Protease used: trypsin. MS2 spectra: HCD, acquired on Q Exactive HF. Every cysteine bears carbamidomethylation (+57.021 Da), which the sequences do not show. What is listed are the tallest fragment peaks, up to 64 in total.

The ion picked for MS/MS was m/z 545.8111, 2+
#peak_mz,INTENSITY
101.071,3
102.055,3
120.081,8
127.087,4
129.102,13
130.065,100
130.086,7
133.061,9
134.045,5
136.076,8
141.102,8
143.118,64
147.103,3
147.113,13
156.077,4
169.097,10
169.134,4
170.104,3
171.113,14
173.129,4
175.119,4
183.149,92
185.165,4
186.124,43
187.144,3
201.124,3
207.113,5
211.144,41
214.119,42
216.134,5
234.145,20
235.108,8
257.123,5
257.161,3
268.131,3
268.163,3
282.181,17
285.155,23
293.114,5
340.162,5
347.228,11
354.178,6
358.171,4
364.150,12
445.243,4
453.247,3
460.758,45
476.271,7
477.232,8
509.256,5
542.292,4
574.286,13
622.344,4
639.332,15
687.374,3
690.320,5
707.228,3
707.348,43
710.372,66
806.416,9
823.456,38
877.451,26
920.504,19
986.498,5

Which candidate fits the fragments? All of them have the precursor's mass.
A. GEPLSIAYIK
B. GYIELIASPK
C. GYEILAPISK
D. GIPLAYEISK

D. Tally of matched b and y ions: 1 for A, 1 for B, 3 for C and 11 for D.

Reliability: confident, 99%
Peak annotations: immonium E (102.055), y1-H2O (129.102), y1-NH3 (130.086), immonium Y (136.076), a2 (143.118), y1 (147.113), b2 (171.113), y2-H2O (216.134), y2 (234.145), b3 (268.163), int PLA (282.181), y3 (347.228), int AYE (364.150), int PLAY (445.243), y8++ (460.758), y4 (476.271), int LAYE (477.232), int PLAYE (574.286), y5 (639.332), int PLAYEI (687.374), y6 (710.372), y7 (823.456), y8 (920.504)